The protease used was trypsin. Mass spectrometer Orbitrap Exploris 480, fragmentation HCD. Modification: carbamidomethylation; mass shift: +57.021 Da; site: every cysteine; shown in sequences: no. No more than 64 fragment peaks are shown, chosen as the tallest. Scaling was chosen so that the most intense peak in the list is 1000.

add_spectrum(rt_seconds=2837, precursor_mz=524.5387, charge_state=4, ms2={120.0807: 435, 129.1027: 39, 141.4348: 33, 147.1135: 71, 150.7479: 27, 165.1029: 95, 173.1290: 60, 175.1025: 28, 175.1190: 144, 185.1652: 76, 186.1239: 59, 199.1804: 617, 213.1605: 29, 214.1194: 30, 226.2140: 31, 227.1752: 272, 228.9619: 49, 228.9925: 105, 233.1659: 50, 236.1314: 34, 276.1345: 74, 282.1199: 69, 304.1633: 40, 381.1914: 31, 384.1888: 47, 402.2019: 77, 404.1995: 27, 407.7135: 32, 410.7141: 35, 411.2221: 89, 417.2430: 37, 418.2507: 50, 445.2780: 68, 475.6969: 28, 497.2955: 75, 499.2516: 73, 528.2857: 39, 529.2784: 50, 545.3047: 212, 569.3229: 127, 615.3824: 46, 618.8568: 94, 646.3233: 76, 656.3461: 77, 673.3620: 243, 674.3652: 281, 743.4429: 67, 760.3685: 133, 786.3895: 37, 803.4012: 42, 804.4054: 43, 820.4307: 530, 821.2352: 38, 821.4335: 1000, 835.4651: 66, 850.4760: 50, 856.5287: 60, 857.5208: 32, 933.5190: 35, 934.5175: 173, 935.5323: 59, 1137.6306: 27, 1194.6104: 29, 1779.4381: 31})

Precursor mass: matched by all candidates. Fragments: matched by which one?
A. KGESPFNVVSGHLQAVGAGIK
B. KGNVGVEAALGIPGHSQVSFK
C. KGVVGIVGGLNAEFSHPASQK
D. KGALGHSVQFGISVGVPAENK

Best fit: A

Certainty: 99%
Fragment matches: y1 at 147.11; y5 at 445.28; y7 at 615.38; y8 at 743.44; y9 at 856.53; y10++ at 497.30; y12 at 1137.63; y12++ at 569.32; y13++ at 618.86; y20+++ at 656.35; b2 at 186.12; b4 at 402.20; b5 at 499.25; b6 at 646.32; b7 at 760.37; y1-H2O at 129.10; b4-H2O at 384.19; SGH internal at 282.12; VSGH internal at 381.19; imm F at 120.08